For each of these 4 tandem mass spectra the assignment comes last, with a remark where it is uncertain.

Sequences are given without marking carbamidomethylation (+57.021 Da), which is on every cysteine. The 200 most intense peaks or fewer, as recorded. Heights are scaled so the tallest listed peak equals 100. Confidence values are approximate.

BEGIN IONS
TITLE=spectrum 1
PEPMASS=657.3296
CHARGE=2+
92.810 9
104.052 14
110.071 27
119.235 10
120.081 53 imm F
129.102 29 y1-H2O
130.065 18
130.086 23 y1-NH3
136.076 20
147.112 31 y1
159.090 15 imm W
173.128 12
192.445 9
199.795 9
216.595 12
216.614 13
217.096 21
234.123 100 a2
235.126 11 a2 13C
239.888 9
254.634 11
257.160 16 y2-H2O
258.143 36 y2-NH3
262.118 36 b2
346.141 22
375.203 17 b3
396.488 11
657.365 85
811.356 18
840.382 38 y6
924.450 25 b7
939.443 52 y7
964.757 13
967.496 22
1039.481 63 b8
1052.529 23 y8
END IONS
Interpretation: NFIVWLEDQK with a sodium ion in place of a proton (+21.982 Da) (unlocalised)
Conf.: very likely
Other candidates: -

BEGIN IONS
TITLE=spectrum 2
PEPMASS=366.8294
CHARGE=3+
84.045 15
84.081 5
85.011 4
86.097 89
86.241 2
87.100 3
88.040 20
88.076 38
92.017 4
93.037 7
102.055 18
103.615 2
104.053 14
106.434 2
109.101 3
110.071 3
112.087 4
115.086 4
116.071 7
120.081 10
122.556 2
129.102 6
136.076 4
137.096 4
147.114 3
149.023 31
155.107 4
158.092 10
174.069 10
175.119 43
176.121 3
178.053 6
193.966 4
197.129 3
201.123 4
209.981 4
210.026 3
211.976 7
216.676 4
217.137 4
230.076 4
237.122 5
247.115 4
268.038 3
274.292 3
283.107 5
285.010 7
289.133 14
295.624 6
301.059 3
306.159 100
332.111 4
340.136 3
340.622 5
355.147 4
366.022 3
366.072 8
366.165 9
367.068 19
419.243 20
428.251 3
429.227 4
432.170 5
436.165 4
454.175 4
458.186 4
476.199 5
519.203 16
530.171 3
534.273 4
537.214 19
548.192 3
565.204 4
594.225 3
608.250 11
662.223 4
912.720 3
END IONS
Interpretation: unknown

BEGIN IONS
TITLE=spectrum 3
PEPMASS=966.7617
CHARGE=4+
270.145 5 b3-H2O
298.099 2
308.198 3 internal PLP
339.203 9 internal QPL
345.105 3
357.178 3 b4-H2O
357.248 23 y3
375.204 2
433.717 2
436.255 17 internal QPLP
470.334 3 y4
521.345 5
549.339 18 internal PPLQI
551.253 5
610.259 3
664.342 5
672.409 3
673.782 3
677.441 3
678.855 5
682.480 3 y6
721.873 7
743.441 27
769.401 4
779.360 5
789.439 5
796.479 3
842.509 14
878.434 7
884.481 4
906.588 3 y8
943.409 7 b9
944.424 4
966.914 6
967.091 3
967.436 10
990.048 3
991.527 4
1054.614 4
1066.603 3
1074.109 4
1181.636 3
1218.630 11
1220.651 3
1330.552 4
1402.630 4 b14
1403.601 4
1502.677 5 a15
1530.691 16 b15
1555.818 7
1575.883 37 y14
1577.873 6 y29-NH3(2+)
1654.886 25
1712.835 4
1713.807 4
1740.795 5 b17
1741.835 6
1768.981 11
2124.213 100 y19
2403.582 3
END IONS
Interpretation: LSSSFGNLDPFGTGQPLPPLQIPQQTSQHSIVLPLK with a sodium ion in place of a proton (+21.982 Da); the site is not settled
Conf.: toss-up
Other candidates: -

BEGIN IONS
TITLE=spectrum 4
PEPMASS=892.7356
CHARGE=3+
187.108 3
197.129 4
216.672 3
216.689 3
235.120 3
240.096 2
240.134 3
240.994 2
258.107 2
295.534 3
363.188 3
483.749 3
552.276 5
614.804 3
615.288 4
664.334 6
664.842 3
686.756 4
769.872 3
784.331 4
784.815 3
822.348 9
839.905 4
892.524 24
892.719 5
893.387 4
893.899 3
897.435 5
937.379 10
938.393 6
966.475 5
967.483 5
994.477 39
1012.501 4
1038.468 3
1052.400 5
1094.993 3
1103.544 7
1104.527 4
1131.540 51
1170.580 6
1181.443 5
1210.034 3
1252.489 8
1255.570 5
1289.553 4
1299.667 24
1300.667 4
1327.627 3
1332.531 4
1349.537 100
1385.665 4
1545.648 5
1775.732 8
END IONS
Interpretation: no confident match

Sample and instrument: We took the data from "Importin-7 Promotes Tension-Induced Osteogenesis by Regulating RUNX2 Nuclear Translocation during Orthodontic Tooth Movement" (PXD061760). Source species: Rattus norvegicus. Proteolysis: trypsin. Spectrometer: Q Exactive. Charge deconvolution was applied to those fragments whose charge was readable.